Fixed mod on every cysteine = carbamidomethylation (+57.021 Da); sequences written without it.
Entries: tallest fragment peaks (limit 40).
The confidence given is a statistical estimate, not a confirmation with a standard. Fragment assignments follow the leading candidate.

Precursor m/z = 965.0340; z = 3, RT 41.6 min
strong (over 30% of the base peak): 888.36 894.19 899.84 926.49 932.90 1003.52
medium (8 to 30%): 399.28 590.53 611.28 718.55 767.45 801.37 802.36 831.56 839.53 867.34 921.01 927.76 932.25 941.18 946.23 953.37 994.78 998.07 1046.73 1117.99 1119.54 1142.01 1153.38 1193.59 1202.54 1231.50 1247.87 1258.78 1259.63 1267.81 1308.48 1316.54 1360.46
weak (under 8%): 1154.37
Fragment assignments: 1003.52: y9 or b15++, 888.36: y8, 1153.38: b19-H3PO4++ or b18++, 831.56: b12++, 801.37: y7, 946.23: b14++, 998.07: b16-H3PO4++, 1046.73: b16++, 927.76: y16-H3PO4++, 1202.54: b19++, 802.36: y7 iso1, 1360.46: y12 or b22++, 1247.87: y20++, 1231.50: y11, 1316.54: b21++, 767.45: b11++, 611.28: b5, 1193.59: b19-H2O++, 941.18: b7, 1258.78: b20++, 1142.01: y18++, 994.78: b15-NH3++ or b15-H2O++, 399.28: b3
Best candidate: NRKPDYS[+79.9663]S[+79.9663]S[+79.9663]EEELDDSPDVLDSR
P(correct): 65%
Could also be: NRKPDY[+79.9663]SS[+79.9663]S[+79.9663]EEELDDSPDVLDSR 10%; NRKPDY[+79.9663]S[+79.9663]SS[+79.9663]EEELDDSPDVLDSR 10%; NRKPDY[+79.9663]S[+79.9663]S[+79.9663]SEEELDDSPDVLDSR 10%
Source protein: Biorientation of chromosomes in cell division protein 1-like 1 (Bod1l, E9Q6J5)
Precursor neutral mass: 2892.080 Da

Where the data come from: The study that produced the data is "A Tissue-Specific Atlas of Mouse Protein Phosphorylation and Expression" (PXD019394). The sample material stems from Mus musculus. Experimental condition: run type: fraction series; material: testis; extract: phosphopeptides, SCX-IMAC enrichment; fraction: 12. Cleaved with trypsin. Instrument = LTQ Orbitrap; fragmentation = CID. Low-resolution MS/MS; allow 0.5 m/z on fragment masses.